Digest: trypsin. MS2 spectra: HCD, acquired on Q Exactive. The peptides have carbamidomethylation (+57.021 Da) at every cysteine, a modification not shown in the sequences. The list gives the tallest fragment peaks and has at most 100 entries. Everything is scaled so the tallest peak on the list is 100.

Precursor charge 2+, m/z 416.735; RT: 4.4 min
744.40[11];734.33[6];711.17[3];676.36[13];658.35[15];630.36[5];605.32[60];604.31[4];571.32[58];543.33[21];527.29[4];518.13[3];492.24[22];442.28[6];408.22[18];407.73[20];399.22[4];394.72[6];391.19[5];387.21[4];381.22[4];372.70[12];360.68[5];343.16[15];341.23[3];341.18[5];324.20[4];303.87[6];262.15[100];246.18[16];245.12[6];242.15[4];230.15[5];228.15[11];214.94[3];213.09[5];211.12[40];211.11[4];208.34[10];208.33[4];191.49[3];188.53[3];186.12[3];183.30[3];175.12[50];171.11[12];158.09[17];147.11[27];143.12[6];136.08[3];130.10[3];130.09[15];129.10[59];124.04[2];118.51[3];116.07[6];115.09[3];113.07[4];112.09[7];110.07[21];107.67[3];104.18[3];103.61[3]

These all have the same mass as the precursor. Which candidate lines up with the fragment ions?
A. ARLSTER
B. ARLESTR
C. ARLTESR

Pick C, ARLTESR. Series b and y, matched ions: 7 for A, 7 for B and 11 for C.

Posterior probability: 0.99
Labelled peaks: 112.09 R-NH3 immonium, 158.09 y1-NH3, 175.12 y1, 211.12 b2-NH3, 228.15 b2, 245.12 y2-NH3, 262.15 y2, 324.20 b3-NH3, 341.23 b3, 372.70 y6-NH3 2+, 381.22 y6 2+, 391.19 y3, 407.73 precursor-H2O 2+, 408.22 precursor-NH3 2+, 442.28 b4, 492.24 y4, 543.33 a5, 571.32 b5, 605.32 y5, 630.36 a6, 658.35 b6, 744.40 y6-NH3